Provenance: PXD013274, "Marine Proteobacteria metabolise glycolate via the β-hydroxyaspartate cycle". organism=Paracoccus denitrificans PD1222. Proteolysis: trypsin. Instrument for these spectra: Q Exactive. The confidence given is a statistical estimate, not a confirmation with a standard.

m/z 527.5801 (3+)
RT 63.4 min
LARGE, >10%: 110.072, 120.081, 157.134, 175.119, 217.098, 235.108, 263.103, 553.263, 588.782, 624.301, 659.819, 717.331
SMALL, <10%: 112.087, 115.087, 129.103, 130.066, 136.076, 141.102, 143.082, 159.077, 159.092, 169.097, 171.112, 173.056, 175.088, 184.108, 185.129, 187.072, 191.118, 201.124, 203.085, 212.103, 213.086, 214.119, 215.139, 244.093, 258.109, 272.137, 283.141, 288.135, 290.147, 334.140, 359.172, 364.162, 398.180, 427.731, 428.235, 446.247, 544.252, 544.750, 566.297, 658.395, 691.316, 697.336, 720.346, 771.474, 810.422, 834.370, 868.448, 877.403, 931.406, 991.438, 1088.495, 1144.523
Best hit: FDAAAPNWFDRDR (99%)
Modifications: none
Calculated monoisotopic mass: 1579.7168 Da
Measured neutral mass: 1579.718 Da
Order taken from the database: P6-D10
Matched peaks: imm(F) (120.08), b2 (263.10), y11^2 (659.82), y1 (175.12), a2 (235.11), y8^2 (553.26), y12^2 (717.33), y9^2 (588.78), y10^2 (624.30), internal-AA (143.08), b3 (334.14), internal-DAA (258.11), internal-PN (212.10), internal-DA (187.07), y3-H2O (428.24), y8-NH3^2 (544.75), y8-NH3 (1088.50), internal-AA-CO (115.09), internal-AP (169.10), y3 (446.25), internal-AP-CO (141.10), imm(R-NH3) (112.09), y5-NH3 (691.32), y2-H2O (272.14), y6-NH3 (877.40), y7-NH3 (991.44), internal-DA-CO (159.08), imm(W) (159.09), internal-AAA (214.12), internal-PNW (398.18), y4-NH3 (544.25), y2 (290.15), internal-APN (283.14), internal-PN-CO (184.11)